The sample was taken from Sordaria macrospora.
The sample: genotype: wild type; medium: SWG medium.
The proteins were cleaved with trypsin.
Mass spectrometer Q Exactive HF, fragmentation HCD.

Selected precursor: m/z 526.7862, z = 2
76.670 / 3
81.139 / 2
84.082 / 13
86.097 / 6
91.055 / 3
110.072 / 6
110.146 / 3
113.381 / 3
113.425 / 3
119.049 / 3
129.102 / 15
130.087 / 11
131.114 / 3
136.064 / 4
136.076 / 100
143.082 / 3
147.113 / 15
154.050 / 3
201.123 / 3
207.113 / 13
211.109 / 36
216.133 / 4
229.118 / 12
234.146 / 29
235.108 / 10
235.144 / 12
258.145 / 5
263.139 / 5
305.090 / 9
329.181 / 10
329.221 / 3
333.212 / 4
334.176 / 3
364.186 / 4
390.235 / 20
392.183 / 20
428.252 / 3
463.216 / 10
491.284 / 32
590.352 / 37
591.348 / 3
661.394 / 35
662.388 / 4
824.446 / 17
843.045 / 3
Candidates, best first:
1. (+42.01)-SVYAVTGVSK 0.99
PTMs: acetylation on the N-terminus
Chemical formula: C47H77N11O16
Monoisotopic mass: 1051.5550 Da
Precursor error: +2.7 ppm
Explained intensity: 87%
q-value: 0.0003
Precursor neutral mass: 1051.558 Da
Stretches of unproven order: S1-V2
Labelled peaks:
- 84.082: K-NH3 immonium
- 129.102: y(1)-H2O
- 130.087: y(1)-NH3
- 136.076: Y immonium
- 147.113: y(1)
- 201.123: a(2)
- 207.113: int(YA-CO)
- 211.109: b(2)-H2O
- 216.133: y(2)-H2O
- 229.118: b(2)
- 234.146: y(2)
- 235.108: int(YA)
- 235.144: int(VY-CO)
- 258.145: int(VTG)
- 263.139: int(VY)
- 329.181: int(AVTG)
- 333.212: y(3)
- 334.176: int(VYA)
- 364.186: a(3)
- 390.235: y(4)
- 392.183: b(3)
- 463.216: b(4)
- 491.284: y(5)
- 590.352: y(6)
- 661.394: y(7)
- 824.446: y(8)